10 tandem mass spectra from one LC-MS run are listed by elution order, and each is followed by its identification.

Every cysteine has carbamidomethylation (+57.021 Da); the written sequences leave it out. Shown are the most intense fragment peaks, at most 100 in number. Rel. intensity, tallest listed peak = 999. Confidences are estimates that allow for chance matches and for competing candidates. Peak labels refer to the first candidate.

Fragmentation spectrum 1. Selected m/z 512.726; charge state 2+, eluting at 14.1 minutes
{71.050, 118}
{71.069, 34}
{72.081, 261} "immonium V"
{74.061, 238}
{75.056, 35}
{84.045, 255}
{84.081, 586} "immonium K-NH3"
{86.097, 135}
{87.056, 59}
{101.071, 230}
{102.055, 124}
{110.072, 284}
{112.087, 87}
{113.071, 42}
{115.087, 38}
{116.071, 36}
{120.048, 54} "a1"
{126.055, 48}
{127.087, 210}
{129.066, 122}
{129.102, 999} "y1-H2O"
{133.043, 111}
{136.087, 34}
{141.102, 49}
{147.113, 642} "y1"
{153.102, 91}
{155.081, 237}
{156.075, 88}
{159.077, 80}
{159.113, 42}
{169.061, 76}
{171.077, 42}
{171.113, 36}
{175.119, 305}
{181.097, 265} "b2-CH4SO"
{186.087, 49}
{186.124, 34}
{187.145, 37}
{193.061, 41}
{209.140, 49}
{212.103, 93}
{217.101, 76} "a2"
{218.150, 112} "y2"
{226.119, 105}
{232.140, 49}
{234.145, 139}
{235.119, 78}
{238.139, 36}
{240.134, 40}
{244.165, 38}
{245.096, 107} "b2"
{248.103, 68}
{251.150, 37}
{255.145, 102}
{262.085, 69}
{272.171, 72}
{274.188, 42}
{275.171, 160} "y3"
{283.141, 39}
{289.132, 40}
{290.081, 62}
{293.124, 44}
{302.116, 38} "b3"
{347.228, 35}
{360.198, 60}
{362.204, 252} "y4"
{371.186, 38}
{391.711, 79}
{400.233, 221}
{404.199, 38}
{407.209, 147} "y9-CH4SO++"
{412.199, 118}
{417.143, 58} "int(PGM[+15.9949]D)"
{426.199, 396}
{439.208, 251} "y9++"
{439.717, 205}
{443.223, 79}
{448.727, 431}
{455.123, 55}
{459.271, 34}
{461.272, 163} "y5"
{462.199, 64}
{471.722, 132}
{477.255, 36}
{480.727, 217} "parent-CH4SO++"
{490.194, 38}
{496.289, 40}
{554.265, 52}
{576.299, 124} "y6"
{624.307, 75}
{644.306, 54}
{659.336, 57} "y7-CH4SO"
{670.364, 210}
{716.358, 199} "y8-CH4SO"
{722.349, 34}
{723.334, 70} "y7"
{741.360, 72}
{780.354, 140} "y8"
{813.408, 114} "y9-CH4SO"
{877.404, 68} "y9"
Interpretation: M[+15.9949]PGM[+15.9949]DVSGAK
Probability correct: 99%
Other possibilities: nothing close
Monoisotopic mass: 1023.4365 Da; Intensity explained: 42%; Source protein: AHNAK nucleoprotein (AHNAK, A0A8C0MJ24)

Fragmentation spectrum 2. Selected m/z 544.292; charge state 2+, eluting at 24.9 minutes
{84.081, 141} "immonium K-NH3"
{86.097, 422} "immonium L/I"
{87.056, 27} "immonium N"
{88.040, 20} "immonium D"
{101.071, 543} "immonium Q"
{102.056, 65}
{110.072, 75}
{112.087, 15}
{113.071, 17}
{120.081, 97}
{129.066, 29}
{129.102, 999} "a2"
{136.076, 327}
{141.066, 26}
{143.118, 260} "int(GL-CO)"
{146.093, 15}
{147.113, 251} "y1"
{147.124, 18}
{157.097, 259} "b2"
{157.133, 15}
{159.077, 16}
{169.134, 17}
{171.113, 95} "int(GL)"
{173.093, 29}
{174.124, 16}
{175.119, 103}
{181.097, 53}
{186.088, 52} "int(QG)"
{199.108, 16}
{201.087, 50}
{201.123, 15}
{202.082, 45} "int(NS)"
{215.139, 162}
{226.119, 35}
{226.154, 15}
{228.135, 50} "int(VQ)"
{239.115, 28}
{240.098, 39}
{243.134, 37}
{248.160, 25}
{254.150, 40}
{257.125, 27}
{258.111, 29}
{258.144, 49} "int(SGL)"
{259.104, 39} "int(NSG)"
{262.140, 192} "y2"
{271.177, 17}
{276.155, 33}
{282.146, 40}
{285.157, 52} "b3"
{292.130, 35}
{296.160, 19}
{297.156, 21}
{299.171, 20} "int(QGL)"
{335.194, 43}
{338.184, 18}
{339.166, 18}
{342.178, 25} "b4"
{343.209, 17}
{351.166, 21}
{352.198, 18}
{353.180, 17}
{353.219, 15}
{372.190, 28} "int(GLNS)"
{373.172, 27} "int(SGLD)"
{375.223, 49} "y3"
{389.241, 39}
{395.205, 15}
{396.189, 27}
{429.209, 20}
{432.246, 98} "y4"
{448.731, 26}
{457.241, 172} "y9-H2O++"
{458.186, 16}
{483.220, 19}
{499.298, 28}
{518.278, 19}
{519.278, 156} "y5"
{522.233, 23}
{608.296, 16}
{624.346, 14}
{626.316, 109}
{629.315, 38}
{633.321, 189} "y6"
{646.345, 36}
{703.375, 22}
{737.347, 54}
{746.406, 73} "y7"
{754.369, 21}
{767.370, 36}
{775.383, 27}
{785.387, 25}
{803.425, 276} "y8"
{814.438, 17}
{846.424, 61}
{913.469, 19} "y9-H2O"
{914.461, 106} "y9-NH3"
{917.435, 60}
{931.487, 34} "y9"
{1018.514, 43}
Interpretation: GVQGLNSGLDK
Probability correct: 99%
Other possibilities: nothing close
Monoisotopic mass: 1086.5669 Da; Intensity explained: 65%
Likely co-fragmented peptide: ELAEQELEK (2+, m/z 544.78): b2 243.13, y2 276.16, y3 389.24, y5 646.35, y6 775.38, y7 846.42

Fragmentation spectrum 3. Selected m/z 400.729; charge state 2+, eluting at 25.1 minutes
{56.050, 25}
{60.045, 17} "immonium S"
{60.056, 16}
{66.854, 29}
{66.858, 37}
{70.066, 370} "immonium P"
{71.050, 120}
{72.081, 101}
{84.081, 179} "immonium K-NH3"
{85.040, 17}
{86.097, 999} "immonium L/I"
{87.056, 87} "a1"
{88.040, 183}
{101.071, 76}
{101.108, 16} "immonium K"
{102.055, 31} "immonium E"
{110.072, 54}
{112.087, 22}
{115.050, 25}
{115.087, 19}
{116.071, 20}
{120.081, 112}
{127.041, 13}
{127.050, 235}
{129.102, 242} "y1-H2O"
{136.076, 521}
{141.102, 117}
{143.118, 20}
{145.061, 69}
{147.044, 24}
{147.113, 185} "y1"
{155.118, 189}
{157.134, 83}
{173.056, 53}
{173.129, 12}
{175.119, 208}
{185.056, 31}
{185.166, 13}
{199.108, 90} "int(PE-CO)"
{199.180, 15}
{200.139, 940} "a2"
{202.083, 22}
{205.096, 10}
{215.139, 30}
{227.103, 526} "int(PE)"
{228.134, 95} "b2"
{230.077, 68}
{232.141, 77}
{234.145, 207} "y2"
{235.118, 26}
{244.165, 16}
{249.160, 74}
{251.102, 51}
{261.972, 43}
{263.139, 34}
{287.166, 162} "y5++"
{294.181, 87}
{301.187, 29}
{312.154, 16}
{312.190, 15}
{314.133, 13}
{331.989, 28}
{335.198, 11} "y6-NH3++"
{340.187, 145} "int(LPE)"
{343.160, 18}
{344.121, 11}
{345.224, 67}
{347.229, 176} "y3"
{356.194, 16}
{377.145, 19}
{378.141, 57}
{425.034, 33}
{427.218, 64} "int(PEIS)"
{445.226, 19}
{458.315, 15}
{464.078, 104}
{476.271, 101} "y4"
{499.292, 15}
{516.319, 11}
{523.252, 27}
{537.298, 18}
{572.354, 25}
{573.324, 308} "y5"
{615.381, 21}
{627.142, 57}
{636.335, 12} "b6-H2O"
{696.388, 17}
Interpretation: NLPEISK
Probability correct: 90%
Other possibilities: nothing close
Monoisotopic mass: 799.4440 Da; Intensity explained: 58%

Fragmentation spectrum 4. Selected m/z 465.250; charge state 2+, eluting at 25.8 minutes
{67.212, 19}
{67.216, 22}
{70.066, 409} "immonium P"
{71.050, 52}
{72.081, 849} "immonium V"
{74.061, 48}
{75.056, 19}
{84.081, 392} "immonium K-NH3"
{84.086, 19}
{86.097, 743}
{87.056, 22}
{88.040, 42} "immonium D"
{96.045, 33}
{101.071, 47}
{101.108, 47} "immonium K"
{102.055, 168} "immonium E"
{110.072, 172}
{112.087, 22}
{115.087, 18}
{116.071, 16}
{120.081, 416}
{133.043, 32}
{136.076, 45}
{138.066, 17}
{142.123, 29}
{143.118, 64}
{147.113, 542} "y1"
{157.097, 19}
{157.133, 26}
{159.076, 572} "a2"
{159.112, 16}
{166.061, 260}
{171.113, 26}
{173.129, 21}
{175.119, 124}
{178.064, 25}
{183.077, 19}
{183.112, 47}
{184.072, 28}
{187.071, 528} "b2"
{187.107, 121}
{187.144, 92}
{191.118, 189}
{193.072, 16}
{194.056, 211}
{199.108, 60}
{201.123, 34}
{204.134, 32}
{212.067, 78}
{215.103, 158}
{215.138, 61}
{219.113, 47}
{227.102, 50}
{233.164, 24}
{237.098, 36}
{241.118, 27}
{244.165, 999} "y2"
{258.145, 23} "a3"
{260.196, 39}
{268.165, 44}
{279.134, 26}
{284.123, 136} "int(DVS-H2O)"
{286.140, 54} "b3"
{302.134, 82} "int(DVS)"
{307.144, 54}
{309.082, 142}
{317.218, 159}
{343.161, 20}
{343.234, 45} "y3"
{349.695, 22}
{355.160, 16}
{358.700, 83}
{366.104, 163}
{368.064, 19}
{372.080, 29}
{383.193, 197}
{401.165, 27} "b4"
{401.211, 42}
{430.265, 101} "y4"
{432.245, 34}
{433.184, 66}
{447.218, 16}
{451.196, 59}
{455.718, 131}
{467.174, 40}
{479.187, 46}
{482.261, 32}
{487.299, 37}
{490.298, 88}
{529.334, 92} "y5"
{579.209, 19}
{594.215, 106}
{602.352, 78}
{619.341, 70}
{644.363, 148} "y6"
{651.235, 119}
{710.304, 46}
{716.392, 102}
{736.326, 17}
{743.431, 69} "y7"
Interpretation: GEVDVSVPK
Probability correct: 99%
Other possibilities: nothing close
Monoisotopic mass: 928.4866 Da; Intensity explained: 48%

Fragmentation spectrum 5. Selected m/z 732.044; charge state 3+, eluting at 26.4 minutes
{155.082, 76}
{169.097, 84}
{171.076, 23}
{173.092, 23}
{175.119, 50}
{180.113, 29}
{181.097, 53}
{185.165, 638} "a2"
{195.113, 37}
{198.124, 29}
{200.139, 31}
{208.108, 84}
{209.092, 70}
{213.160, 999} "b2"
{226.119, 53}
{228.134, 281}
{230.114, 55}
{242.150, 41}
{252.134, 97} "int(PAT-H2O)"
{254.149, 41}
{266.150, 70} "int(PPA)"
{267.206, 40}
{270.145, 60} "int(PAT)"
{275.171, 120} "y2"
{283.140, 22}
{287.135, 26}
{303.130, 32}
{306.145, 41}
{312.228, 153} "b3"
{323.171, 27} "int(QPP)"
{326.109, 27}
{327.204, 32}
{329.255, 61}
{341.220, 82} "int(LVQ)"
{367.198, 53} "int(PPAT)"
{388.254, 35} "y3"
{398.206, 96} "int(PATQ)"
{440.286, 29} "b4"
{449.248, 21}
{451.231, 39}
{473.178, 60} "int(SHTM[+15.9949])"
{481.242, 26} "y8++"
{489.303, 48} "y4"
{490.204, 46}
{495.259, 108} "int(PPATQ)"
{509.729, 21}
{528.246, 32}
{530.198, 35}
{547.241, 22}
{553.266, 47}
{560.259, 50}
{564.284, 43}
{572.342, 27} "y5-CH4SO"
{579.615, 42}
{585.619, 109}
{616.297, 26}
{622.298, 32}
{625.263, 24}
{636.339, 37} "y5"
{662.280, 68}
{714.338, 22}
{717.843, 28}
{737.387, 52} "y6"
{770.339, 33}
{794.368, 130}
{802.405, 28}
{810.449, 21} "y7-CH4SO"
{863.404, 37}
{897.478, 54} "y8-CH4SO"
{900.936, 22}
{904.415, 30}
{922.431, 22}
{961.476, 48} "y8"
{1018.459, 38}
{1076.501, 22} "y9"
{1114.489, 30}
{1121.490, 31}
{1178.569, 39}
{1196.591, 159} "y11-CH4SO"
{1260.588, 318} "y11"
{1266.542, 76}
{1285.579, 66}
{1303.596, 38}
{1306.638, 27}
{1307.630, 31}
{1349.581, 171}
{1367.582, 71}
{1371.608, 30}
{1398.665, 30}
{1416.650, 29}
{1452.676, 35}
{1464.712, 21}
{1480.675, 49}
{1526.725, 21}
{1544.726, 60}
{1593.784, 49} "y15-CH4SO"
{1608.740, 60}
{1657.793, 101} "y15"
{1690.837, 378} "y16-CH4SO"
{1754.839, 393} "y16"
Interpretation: VLVQPPATQPSDSHTM[+15.9949]TIQK
Probability correct: 99%
Other possibilities: nothing close
Monoisotopic mass: 2193.1100 Da; Intensity explained: 57%; Source protein: Matrix remodeling associated 5 (MXRA5, A0A8I3PQ72)

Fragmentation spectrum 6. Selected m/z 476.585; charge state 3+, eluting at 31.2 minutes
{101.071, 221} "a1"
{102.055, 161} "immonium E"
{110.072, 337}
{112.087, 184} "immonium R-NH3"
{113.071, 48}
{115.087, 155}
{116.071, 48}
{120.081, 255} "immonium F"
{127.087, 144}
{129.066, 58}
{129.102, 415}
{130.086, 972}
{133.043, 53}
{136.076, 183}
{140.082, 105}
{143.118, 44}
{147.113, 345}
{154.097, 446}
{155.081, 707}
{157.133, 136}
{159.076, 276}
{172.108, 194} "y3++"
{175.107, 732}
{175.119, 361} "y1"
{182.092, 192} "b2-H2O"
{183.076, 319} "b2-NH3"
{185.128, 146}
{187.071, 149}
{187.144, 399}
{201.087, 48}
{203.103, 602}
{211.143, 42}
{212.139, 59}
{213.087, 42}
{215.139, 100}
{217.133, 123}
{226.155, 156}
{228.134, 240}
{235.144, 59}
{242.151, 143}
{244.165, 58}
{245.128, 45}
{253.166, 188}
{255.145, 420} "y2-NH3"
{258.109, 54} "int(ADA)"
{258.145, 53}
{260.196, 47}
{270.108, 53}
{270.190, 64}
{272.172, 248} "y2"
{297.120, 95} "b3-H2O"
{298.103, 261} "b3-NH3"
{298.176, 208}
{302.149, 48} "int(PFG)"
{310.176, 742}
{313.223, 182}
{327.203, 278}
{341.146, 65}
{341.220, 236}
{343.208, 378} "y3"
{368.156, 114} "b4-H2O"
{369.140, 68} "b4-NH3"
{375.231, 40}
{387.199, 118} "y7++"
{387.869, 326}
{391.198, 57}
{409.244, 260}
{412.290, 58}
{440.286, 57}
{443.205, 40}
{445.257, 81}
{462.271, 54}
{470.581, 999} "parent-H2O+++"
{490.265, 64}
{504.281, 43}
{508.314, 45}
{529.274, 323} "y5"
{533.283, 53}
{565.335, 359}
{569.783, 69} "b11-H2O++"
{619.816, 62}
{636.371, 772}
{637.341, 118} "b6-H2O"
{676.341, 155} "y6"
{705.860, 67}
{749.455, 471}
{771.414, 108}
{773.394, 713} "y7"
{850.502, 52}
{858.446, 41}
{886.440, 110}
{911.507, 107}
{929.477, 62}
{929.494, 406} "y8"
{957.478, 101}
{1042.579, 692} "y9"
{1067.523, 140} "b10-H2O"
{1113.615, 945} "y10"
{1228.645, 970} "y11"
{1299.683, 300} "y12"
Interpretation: QADALRPFGEAPR
Probability correct: 99%
Other possibilities: nothing close
Monoisotopic mass: 1426.7317 Da; Intensity explained: 42%

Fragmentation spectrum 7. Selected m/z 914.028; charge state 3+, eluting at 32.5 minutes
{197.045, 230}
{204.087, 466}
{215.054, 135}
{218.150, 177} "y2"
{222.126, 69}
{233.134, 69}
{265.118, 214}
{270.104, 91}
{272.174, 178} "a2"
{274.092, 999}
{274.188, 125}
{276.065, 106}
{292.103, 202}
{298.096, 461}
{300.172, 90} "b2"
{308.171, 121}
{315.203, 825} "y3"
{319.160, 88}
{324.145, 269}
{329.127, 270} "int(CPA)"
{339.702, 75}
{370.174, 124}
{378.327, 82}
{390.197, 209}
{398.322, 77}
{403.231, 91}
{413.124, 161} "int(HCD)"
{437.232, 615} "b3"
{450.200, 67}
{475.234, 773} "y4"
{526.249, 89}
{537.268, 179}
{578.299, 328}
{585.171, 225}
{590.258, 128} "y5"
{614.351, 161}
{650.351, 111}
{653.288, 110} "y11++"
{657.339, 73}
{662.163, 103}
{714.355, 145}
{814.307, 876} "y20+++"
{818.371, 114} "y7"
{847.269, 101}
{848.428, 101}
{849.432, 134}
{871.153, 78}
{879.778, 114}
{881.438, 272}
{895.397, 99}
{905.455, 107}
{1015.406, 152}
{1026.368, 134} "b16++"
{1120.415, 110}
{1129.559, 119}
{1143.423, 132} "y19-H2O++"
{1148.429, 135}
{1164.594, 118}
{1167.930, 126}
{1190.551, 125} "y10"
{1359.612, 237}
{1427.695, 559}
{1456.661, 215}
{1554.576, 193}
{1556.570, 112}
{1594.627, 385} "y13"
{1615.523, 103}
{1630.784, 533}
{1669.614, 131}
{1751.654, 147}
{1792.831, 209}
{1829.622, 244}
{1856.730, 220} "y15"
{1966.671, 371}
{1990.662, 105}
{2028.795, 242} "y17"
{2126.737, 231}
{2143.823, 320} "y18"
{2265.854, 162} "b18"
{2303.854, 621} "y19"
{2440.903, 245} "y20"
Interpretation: LWHCDGDFDCEDRTDEVDCPAK
Probability correct: 99%
Other possibilities: nothing close
Monoisotopic mass: 2739.0636 Da; Intensity explained: 39%

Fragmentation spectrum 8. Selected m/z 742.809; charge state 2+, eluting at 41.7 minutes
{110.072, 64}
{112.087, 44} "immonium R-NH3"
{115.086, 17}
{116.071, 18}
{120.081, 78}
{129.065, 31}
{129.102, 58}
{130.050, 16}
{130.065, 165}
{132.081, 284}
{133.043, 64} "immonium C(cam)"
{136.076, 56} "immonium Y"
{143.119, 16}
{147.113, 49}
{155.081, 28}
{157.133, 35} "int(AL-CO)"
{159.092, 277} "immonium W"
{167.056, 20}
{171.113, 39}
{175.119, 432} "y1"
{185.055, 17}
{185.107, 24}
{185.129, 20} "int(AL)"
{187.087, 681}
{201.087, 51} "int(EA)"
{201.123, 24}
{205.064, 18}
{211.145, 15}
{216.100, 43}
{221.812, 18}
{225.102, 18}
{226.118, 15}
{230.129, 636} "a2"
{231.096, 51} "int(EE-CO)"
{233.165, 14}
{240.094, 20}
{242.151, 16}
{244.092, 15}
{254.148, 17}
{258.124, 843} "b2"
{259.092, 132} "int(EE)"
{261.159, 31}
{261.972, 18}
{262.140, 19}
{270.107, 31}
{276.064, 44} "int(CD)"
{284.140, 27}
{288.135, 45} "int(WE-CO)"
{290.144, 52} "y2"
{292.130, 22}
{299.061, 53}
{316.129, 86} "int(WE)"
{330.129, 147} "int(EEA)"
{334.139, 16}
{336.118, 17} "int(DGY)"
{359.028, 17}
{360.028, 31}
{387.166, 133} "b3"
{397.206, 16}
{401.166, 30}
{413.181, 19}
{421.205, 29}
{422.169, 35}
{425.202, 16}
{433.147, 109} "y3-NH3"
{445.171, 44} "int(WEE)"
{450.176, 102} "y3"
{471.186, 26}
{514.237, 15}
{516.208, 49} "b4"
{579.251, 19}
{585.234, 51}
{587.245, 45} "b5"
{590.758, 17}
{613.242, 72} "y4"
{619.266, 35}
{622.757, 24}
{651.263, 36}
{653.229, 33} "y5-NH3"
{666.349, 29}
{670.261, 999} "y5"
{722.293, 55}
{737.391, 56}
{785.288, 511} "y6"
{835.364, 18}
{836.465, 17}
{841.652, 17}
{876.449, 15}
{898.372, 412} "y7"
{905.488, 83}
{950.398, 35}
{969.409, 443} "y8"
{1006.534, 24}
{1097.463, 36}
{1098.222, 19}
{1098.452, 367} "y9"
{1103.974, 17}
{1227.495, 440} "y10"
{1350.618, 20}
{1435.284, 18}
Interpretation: AWEEALDGYCDR
Probability correct: 99%
Other possibilities: nothing close
Monoisotopic mass: 1483.6038 Da; Intensity explained: 70%; Source protein: Extracellular matrix protein 1 (A0A8C0S704)

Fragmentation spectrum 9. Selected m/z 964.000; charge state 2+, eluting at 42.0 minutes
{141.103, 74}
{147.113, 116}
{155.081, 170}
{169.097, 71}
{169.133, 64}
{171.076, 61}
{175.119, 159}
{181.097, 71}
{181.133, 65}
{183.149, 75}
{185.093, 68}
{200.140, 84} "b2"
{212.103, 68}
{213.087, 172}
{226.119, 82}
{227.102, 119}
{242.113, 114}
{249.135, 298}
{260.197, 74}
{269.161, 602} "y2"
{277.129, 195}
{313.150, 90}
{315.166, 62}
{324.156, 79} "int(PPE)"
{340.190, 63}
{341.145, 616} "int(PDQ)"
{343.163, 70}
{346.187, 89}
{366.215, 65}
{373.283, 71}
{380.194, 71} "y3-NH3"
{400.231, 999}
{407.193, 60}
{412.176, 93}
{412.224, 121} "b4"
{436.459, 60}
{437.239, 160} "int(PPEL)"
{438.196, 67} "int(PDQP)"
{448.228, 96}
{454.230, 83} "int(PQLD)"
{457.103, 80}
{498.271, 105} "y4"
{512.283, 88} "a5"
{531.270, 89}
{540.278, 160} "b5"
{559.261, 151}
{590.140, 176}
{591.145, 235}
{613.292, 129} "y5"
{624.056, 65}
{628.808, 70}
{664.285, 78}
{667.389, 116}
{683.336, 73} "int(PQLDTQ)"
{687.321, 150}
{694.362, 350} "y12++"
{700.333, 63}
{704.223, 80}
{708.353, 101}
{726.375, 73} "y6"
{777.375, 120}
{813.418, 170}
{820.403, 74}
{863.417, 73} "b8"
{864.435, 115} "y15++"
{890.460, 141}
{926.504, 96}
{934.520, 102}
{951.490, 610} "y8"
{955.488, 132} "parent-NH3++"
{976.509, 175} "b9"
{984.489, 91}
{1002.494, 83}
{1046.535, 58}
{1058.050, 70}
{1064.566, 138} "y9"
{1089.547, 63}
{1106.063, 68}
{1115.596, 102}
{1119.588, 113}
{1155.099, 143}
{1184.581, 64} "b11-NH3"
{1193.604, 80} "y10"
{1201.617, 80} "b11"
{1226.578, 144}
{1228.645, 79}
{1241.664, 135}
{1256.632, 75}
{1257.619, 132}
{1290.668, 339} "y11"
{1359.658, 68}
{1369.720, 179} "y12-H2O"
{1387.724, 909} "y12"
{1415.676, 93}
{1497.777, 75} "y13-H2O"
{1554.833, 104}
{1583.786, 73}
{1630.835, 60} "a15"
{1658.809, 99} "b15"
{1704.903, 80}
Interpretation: KAPDQPPELPQLDTQHL
Probability correct: 99%
Other possibilities: nothing close
Monoisotopic mass: 1925.9847 Da; Intensity explained: 43%; Source protein: Nucleobindin-1 (NUCB1, A0A8C0PVG8)

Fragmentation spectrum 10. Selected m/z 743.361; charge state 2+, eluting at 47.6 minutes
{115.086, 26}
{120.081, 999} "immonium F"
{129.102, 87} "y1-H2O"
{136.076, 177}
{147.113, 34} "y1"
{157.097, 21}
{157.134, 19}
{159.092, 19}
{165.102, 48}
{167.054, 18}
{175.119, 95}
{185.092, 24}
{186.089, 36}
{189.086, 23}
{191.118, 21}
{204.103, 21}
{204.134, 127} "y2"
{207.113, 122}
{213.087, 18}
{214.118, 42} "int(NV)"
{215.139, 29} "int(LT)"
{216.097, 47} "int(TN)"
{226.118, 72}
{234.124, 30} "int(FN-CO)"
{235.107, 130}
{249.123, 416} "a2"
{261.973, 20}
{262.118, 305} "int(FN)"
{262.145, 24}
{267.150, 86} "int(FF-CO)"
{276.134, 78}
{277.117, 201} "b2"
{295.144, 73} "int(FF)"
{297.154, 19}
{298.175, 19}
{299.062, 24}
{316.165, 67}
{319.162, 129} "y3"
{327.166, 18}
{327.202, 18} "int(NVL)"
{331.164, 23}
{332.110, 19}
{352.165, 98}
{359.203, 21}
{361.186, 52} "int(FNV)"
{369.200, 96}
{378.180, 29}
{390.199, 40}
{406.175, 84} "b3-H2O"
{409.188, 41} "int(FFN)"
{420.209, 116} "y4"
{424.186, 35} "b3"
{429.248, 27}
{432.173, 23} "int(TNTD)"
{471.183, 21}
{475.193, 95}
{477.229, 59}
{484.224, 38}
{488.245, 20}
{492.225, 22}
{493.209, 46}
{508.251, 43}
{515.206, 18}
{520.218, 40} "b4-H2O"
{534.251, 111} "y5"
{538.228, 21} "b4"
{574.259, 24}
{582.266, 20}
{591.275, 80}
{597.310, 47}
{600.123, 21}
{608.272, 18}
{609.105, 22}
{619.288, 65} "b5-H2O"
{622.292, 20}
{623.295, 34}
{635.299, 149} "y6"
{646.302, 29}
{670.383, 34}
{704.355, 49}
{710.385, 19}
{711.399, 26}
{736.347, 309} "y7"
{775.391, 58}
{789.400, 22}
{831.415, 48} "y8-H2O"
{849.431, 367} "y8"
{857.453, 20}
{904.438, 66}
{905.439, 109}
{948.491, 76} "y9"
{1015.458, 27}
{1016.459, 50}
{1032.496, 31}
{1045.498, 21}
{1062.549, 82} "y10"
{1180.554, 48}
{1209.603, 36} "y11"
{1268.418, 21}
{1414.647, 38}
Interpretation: EFFNVLTTNTDGK
Probability correct: 99%
Other possibilities: nothing close
Monoisotopic mass: 1484.7147 Da; Intensity explained: 60%

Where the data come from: The sample originates from Canis lupus familiaris. The study asks how in vitro aging (serial passaging) of canine adipose-derived mesenchymal stem cells changes their gene expression and secretome. Conditioned serum-free medium was collected from cells of six donors at passages 3 and 6 and analysed by LC-MS/MS proteomics. Sample details: strain: adipose-derived mesenchymal stem cells; material: secretome (conditioned culture medium); health: healthy donor; medium: serum-free DMEM low glucose, 48 h; extract: TCA/deoxycholate protein precipitation, trypsin digest. Digest: trypsin. The measurements were made on Q Exactive Plus.